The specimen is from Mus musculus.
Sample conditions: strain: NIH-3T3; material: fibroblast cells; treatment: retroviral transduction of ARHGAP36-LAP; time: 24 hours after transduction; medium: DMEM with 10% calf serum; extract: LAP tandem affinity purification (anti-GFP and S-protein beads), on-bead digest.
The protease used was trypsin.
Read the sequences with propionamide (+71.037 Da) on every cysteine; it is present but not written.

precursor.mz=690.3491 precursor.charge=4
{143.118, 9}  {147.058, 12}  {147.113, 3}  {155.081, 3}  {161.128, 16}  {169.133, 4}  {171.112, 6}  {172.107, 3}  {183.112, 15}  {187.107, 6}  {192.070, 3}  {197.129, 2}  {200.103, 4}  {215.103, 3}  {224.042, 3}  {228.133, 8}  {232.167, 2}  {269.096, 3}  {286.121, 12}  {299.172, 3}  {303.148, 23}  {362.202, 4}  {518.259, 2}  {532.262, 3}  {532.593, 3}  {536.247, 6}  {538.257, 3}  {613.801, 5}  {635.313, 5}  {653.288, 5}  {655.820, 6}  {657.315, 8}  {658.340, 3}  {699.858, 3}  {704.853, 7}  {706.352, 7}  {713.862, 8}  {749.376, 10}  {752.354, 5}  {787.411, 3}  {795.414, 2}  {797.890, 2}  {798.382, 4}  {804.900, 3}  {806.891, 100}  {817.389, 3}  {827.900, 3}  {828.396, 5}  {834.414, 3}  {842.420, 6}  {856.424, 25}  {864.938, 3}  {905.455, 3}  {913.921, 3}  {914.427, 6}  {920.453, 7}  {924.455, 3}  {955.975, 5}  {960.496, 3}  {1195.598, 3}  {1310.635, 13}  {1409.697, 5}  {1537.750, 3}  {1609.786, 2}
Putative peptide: CKPVNTFVHESLADVQAVCSQKNV, probability 0.90
Elemental formula: C118H192N34O38S2 | Calculated mass: 2757.3578 Da | Precursor error: +3.4 ppm | Cleavages seen: 10 of 23 | Taxon: Bos taurus | Measured neutral mass: 2757.367 Da | Cleavage: one end was not made by the enzyme
What each peak is:
AV-CO internal: 143.118
a1: 147.058
PV-CO internal: 169.133
AV internal: 171.112
QA-CO internal: 172.107
PV internal: 197.129
QA internal: 200.103
y2-NH3: 215.103
VQ internal: 228.133
b2-NH3: 286.121
VQA internal: 299.172
b2: 303.148
b10++: 613.801
b11++: 657.315
b12-H2O++: 704.853
b12++: 713.862
b13++: 749.376
b14-H2O++: 797.890
b14-NH3++: 798.382
b14++: 806.891
b15++: 856.424
b16++: 920.453
b17++: 955.975
b8: 960.496